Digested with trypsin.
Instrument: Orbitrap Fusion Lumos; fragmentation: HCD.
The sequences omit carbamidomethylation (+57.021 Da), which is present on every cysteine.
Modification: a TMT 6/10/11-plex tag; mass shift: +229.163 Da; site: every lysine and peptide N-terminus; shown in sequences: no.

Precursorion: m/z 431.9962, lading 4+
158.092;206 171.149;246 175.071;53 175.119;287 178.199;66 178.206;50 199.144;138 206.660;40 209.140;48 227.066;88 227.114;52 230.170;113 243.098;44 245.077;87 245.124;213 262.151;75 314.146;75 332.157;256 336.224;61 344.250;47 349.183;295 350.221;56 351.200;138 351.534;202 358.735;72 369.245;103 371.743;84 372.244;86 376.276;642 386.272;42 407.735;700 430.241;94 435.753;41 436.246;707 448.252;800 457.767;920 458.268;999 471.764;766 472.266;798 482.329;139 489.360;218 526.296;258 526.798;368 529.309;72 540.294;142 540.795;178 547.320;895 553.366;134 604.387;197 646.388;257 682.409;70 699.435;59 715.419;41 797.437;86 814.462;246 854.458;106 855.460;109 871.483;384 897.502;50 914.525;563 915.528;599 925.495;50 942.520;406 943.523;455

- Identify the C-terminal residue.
  R = arginine.

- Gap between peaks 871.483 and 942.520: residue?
  Gap of 71.037 observed, consistent with residue mass 71.037 for alanine (A).

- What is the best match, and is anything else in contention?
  {"RLAEDGAHVVVSSR": "99%"}

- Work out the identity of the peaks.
  175.119 is y1 | 262.151 is y2 | 349.183 is y3 | 448.252 is y4 | 547.320 is y5 | 646.388 is y6 | 386.272 is b1 | 699.435 is b4 | 350.221 is b4^2+ | 814.462 is b5 | 407.735 is b5^2+ | 871.483 is b6 | 436.246 is b6^2+ | 942.520 is b7 | 471.764 is b7^2+ | 540.294 is b8^2+ | 158.092 is y1-NH3 | 245.124 is y2-NH3 | 332.157 is y3-NH3 | 430.241 is y4-H2O | 529.309 is y5-H2O | 482.329 is b2-NH3 | 553.366 is b3-NH3 | 682.409 is b4-NH3 | 797.437 is b5-NH3 | 854.458 is b6-NH3 | 925.495 is b7-NH3 | 914.525 is a7 | 171.149 is internal VV-CO | 175.071 is internal SS | 199.144 is internal VV | 227.066 is internal ED-H2O | 245.077 is internal ED | 230.170 is cleaved tag | 472.266 is b7^2+ isotope | 540.795 is b8^2+ isotope | 855.460 is b6-NH3 isotope | 915.528 is a7 isotope | 943.523 is b7 isotope

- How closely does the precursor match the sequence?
  Compared with the calculated m/z (431.9956), the error amounts to +1.4 ppm.

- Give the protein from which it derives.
  Dehydrogenase/reductase SDR family member 4 (Dhrs4, Q99LB2), residues 52 to 65.

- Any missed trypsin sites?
  1, C-terminal to R1.

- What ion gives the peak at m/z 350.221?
  The peak at m/z 350.221 comes from b4^2+, that is, the first 4 residues (RLAE), charge 2+.